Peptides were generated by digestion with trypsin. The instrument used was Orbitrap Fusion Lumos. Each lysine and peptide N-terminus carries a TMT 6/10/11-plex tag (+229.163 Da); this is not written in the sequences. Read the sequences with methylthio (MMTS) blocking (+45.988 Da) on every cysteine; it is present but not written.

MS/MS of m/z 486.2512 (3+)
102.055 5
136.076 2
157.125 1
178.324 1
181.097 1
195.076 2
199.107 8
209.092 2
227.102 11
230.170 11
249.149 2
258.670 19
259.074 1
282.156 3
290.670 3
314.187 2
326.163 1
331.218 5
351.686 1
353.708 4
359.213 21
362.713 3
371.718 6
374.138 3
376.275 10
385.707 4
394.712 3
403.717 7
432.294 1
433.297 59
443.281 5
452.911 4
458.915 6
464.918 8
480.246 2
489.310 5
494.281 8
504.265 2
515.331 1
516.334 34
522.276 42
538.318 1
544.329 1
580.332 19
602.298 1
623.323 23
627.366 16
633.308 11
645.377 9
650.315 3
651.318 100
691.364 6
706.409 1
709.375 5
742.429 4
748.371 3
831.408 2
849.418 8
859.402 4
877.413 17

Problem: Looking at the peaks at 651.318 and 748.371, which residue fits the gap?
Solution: Spacing 97.053 -> proline (P), residue mass 97.053.

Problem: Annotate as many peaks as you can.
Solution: 376.275 (y1) | 433.297 (y2) | 580.332 (y3) | 290.670 (y3 2+) | 709.375 (y4) | 403.717 (y5 2+) | 359.213 (b1) | 522.276 (b2) | 651.318 (b3) | 748.371 (b4) | 877.413 (b5) | 516.334 (y3-CH4SO) | 258.670 (y3-CH4SO 2+) | 282.156 (y3-NH3 2+) | 645.377 (y4-CH4SO) | 691.364 (y4-H2O) | 742.429 (y5-CH4SO) | 371.718 (y5-CH4SO 2+) | 394.712 (y5-H2O 2+) | 504.265 (b2-H2O) | 633.308 (b3-H2O) | 859.402 (b5-H2O) | 331.218 (a1) | 494.281 (a2) | 623.323 (a3) | 849.418 (a5) | 464.918 (prec-CH4SO 3+) | 480.246 (prec-H2O 3+) | 199.107 (internal EP-CO) | 209.092 (internal EP-H2O) | 227.102 (internal EP) | 374.138 (internal PEM[Oxidation]) | 102.055 (immonium E) | 136.076 (immonium Y) | 230.170 (whole tag)

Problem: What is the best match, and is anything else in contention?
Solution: EYEPEM[Oxidation]GK
Confidence in the match: firm, 99%

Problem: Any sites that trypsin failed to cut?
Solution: Missed cleavages: none.